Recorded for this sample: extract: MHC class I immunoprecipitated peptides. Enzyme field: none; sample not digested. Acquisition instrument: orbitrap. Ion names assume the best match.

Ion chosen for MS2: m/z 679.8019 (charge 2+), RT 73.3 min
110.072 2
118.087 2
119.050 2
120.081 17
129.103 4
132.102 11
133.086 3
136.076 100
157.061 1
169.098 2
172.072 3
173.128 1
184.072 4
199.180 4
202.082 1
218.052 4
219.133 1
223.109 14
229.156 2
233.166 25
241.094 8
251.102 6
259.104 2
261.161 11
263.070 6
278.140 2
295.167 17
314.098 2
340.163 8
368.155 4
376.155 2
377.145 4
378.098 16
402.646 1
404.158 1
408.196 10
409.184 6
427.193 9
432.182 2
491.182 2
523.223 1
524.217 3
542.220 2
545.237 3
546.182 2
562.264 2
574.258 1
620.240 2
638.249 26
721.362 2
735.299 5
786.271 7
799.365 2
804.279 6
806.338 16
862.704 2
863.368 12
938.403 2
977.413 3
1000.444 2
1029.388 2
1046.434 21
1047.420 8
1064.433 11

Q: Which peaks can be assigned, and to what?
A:
| m/z | ion |
|---|---|
| 136.076 | imm(Y) |
| 638.249 | b5 |
| 233.166 | a2 |
| 1046.434 | b10-H2O |
| 120.081 | imm(F) |
| 295.167 | y2 |
| 806.338 | b7 |
| 378.098 | internal-M[Oxidation]DD |
| 223.109 | internal-SY-CO |
| 863.368 | b8 |
| 261.161 | b2 |
| 132.102 | y1 |
| 1064.433 | b10 |
| 408.196 | b3 |
| 427.193 | internal-PAGNS |
| 340.163 | internal-PAGN |
| 1047.420 | b10-NH3 |
| 241.094 | internal-GNS-H2O |
| 263.070 | internal-M[Oxidation]D |
| 251.102 | internal-SY |
| 735.299 | b6 |
| 184.072 | internal-NS-H2O |
| 977.413 | b9 |
| 172.072 | internal-GN |
| 259.104 | internal-GNS |
| 1000.444 | b10-CH4SO |
| 169.098 | internal-PA |
| 491.182 | internal-IM[Oxidation]DD |
| 376.155 | internal-IM[Oxidation]D |
| 620.240 | b5-H2O |
| 799.365 | b8-CH4SO |
| 721.362 | y7 |
| 202.082 | internal-NS |
| 523.223 | b4 |

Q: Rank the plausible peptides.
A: FIM[Oxidation]DDPAGNSYL [99%]